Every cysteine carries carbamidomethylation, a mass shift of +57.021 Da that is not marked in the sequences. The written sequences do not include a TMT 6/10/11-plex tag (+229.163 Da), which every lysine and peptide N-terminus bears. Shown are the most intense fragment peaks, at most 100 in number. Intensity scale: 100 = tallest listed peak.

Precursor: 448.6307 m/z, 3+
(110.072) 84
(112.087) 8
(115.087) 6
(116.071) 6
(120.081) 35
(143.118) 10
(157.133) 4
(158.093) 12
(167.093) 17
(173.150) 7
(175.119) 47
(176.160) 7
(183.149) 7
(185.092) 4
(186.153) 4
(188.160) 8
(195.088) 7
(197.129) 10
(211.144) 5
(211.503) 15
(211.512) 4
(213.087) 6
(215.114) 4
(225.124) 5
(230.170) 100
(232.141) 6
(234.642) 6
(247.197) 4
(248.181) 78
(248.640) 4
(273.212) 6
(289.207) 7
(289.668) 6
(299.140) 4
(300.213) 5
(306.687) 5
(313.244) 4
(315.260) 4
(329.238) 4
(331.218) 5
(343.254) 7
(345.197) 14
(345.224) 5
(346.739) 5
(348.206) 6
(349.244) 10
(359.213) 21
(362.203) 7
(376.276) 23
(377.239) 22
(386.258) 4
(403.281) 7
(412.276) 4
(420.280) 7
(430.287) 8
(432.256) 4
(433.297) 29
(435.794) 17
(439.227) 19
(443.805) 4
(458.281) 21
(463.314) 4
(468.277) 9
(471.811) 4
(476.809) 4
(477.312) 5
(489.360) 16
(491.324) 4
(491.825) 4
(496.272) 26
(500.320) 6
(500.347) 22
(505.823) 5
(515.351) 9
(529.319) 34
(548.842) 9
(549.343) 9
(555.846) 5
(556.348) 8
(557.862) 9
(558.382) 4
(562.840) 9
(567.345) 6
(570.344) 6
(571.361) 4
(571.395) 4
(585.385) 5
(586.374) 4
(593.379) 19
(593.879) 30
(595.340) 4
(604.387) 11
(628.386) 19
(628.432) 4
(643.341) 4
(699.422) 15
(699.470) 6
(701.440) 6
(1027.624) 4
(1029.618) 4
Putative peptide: DLAVAIKR (prob. 0.99)
PTMs: only the fixed ones
Mass error: +0.0 ppm
Explained intensity: 28%
Taxon: Synechococcus elongatus
Identified fragments:
112.09 imm. R-17
158.09 y1-17
175.12 y1
230.17 whole tag
345.20 b1
430.29 a2
443.81 y6^2
458.28 b2
500.35 y7^2
515.35 y2-17
529.32 b3
585.39 b7^2
628.39 b4
628.43 y3-17
699.42 b5
699.47 y4-17

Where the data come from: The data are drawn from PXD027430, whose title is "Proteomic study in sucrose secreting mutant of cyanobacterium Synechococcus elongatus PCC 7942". Biological source: Synechococcus elongatus PCC 7942 = FACHB-805. Proteomic analysis of a Synechococcus elongatus PCC 7942 strain engineered for inducible sucrose secretion, to see how sucrose export changes the proteome. Samples were TMT-labelled and pooled, so the single run holds several conditions mixed together. Experimental condition: strain: PCC 7942. Proteins were digested with trypsin. The peptides were measured on Q Exactive HF.